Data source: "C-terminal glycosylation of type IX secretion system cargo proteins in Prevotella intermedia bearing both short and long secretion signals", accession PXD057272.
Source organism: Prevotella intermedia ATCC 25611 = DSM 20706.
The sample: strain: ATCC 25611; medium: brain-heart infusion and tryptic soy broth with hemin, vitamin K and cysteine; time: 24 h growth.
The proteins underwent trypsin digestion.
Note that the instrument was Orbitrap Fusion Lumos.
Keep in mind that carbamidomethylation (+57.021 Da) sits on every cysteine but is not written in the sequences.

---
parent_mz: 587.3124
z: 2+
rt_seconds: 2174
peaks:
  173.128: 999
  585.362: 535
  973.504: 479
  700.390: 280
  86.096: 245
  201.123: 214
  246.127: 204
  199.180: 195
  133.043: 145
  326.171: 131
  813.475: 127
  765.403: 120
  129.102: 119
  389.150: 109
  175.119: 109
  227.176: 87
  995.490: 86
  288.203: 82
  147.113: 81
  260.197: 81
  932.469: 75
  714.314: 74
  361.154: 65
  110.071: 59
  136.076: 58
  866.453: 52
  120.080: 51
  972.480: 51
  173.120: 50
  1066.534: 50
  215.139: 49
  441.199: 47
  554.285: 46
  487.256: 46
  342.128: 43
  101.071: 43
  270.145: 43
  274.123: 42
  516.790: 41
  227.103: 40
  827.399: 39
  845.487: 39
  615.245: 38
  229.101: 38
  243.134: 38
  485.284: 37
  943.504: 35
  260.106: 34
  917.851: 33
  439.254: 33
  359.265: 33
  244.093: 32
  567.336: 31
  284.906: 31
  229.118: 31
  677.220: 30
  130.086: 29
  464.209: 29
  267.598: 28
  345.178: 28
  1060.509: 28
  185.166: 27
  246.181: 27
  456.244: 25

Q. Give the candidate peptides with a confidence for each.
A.
* TVCIDPEVIK - very high

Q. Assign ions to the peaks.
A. 173.128 [a2]; 585.362 [y5]; 973.504 [y8]; 700.390 [y6]; 86.096 [imm L/I]; 201.123 [b2]; 246.127 [internal CI-CO]; 133.043 [imm C(cam)]; 326.171 [internal IDP]; 813.475 [y7]; 129.102 [y1-H2O]; 389.150 [internal CID]; 147.113 [y1]; 260.197 [y2]; 361.154 [b3]; 441.199 [internal DPEV]; 487.256 [y8++]; 342.128 [internal DPE]; 274.123 [internal CI]; 227.103 [internal PE]; 260.106 [internal VC]; 439.254 [internal PEVI]; 359.265 [y3]; 229.118 [internal ID]; 130.086 [y1-NH3]
Another precursor seems to contribute: LILIDQAETPQHDIR, charge 3, m/z 587.99; its peaks: 175.119 [y1]; 227.176 [b2]; 288.203 [y2]; 765.403 [y6]; 866.453 [y7]; 995.490 [y8]; 1066.534 [y9]